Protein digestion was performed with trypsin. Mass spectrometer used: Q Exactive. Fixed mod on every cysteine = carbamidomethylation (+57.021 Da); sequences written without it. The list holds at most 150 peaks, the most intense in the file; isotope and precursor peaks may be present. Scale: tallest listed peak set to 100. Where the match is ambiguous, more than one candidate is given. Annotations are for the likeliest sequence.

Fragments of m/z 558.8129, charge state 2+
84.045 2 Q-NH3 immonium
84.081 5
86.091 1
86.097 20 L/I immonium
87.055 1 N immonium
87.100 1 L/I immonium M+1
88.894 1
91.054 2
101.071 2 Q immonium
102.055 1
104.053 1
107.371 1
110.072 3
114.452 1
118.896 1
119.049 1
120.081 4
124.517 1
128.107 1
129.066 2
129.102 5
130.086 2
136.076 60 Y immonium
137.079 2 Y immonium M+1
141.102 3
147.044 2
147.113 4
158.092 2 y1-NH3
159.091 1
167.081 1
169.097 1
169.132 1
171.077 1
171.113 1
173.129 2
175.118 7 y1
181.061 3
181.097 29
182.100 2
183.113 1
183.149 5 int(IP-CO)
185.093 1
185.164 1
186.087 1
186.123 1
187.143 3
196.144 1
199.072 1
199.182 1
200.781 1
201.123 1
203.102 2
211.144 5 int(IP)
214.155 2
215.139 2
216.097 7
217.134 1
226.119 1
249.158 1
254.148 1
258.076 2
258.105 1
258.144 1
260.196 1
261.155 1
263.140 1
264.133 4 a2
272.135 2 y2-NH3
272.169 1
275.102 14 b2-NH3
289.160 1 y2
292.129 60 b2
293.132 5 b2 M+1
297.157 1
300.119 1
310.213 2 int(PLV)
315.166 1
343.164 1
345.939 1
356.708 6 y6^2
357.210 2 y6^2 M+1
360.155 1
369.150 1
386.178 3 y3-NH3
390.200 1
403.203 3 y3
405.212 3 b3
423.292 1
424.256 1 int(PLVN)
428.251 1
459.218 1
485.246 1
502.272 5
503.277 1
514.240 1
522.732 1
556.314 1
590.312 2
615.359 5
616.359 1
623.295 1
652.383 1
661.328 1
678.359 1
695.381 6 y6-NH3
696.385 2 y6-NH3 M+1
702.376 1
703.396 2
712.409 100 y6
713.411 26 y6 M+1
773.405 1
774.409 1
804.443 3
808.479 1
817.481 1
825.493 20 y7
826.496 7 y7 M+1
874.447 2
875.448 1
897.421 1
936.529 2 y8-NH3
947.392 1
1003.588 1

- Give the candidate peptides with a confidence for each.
  YQIPLVNNR
Posterior probability: 99%
Alternative assignments: none

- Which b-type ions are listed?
  b2 and b3.

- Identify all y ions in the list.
  y1, y2, y3, y6 and y7.

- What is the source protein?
  Apple domain-containing protein (MEDL_25588, A0A8S3RTJ8), residues 763 to 771 (shared; other genes: 1).

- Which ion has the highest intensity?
  m/z 712.409 is identified as y6, representing the last 6 residues (PLVNNR), charge 1+.